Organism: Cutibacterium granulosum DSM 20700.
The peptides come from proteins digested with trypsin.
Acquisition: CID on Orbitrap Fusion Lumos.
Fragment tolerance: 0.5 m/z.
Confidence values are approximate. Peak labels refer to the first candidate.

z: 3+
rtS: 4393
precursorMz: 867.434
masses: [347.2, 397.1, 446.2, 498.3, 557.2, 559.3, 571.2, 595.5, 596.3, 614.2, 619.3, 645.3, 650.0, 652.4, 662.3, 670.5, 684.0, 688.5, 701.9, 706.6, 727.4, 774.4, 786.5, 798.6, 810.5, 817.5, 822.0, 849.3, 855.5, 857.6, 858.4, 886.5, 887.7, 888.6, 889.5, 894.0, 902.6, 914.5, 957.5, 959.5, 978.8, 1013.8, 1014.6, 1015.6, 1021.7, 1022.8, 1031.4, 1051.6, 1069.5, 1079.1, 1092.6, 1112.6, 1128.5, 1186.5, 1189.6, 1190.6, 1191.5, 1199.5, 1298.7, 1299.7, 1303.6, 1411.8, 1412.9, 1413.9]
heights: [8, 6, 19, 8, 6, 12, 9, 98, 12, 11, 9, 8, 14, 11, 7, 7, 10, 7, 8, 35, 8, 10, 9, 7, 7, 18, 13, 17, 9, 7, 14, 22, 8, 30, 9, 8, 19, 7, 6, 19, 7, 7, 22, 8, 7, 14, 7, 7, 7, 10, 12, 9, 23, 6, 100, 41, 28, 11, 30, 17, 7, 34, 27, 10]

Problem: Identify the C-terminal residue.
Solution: Lysine, symbol K.

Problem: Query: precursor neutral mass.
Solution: 2599.280 Da, where the mass equals 3 times (m/z − 1.00728).

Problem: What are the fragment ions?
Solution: 619.3 [y6]; 849.3 [y8 +DD]; 1092.6 [y10 +GW]; 1189.6 [y11 +P]; 595.5 [y11++]; 914.5 [y18++]; 978.8 [y19++ +Q]; 498.3 [b5]; 645.3 [b6 +F]; 886.5 [b8 +QL]; 1014.6 [b10 +GA]; 1298.7 [b13 +GQV]; 650.0 [b13++]; 1411.8 [b14 +I]; 706.6 [b14++]; 1069.5 [b21++]; 446.2 [y4-NH3]; 774.4 [b16-H2O++]; 887.7 [b8 isotope]; 1015.6 [b10 isotope]; 1190.6 [y11 isotope]; 1299.7 [b13 isotope]; 1412.9 [b14 isotope]

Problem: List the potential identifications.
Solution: GEPLTFQLGAGQVIPGWDDGVQGMK
How sure: 0.99